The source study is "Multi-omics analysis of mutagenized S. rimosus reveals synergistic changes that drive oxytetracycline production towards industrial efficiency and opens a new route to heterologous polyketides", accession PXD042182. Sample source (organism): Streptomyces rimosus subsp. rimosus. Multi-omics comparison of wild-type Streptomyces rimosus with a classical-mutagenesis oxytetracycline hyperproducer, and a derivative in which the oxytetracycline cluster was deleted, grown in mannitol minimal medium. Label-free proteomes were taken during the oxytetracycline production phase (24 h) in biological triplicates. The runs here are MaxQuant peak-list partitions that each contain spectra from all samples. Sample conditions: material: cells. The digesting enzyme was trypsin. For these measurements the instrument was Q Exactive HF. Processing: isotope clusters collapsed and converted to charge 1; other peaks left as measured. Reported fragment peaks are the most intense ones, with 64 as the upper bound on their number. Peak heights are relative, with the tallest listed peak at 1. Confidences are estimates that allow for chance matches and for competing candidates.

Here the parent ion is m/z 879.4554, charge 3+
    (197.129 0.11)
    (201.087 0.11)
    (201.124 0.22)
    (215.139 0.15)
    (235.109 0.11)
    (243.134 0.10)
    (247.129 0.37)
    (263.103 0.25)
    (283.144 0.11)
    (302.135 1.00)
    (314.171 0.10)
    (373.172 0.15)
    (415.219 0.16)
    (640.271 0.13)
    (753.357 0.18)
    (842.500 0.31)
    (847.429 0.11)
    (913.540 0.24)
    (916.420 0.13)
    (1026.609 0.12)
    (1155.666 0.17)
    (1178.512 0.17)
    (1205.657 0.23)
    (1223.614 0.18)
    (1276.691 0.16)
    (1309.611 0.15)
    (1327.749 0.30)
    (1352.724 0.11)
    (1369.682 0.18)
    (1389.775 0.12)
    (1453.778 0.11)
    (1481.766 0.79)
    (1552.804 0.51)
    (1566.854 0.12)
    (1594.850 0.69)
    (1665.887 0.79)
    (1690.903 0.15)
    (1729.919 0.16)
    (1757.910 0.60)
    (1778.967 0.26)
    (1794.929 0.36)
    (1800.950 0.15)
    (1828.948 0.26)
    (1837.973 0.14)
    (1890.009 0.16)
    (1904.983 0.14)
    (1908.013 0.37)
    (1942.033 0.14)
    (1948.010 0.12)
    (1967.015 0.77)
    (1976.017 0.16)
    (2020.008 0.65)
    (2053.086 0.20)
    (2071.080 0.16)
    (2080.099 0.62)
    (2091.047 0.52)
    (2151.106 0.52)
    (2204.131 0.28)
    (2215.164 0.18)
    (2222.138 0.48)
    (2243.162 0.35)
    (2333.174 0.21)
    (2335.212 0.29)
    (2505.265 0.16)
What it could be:
1. TAEIAPIQLRPHPHEFELYFDI | 0.99
Modifications: none | Elemental formula: C124H182N30O34 | Theoretical neutral mass: 2635.3435 Da | Cleavages seen: 11 of 21 | Species: Streptomyces rimosus
Fragment matches: y2 = 247.13, b3 = 302.14, int(AEI) = 314.17, b4 = 415.22, int(PHEFE) = 640.27, int(PHEFEL) = 753.36, y10 = 1309.61, b12 = 1327.75, b15 = 1690.90, b16 = 1837.97, b17 = 1967.02, b18 = 2080.10, y17 = 2151.11, y18-H2O = 2204.13, a19 = 2215.16, y18 = 2222.14, b19 = 2243.16, y19 = 2335.21, b21 = 2505.27